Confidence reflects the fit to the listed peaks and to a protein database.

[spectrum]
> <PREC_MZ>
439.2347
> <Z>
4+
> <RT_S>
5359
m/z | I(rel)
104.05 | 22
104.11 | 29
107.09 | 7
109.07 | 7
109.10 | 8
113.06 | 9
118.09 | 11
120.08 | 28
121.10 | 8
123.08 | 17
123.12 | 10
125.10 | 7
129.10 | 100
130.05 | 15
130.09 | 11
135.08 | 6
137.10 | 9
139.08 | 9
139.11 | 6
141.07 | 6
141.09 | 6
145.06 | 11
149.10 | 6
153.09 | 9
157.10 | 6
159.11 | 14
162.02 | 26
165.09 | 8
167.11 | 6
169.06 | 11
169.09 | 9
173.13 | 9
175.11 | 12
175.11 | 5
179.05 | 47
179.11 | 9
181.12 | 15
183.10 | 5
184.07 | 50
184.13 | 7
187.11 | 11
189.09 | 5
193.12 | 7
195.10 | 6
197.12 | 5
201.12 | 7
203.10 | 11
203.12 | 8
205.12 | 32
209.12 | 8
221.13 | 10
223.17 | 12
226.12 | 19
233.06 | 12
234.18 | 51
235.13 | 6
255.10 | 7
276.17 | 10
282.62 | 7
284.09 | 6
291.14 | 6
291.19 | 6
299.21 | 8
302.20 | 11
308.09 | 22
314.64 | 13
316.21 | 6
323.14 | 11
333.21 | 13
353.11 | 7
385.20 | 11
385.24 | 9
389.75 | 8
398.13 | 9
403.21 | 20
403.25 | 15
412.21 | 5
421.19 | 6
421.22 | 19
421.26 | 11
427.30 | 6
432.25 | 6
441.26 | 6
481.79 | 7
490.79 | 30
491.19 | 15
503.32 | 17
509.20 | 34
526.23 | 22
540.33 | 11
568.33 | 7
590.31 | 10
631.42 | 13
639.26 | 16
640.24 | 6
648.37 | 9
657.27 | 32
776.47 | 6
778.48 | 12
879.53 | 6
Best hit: EGDNKMVTTFKGIKSV
Estimated probability: 99%
Runners-up: none close
Chemical formula: C76H128N20O25S | Calculated monoisotopic mass: 1752.9080 Da | Mass error: +1.0 ppm | Explained intensity: 24% | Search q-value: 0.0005 | Order taken from the database: E1-M6, G12-I13
Ions assigned:
| m/z | ion |
|---|---|
| 104.05 | M immonium |
| 118.09 | y1 |
| 120.08 | F immonium |
| 169.06 | b2-H2O |
| 187.11 | y2-H2O |
| 205.12 | y2 |
| 284.09 | b3-H2O |
| 299.21 | internal KGI |
| 316.21 | y6²⁺ |
| 333.21 | y3 |
| 389.75 | y7²⁺ |
| 398.13 | b4-H2O |
| 427.30 | internal KGIK |
| 481.79 | y9-H2O²⁺ |
| 490.79 | y9²⁺ |
| 503.32 | y5 |
| 526.23 | b5-H2O |
| 540.33 | y10²⁺ |
| 631.42 | y6 |
| 657.27 | b6-H2O |
| 778.48 | y7 |
| 879.53 | y8 |

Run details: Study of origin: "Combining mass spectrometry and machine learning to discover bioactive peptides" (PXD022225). The biological material was derived from Mus musculus. Recorded for this sample: material: liver; strain: C57BL/KS; genotype: Lepr db/+; health: lean control; time: age 15 weeks. Digestion enzyme: none used. Peptides were fragmented with HCD.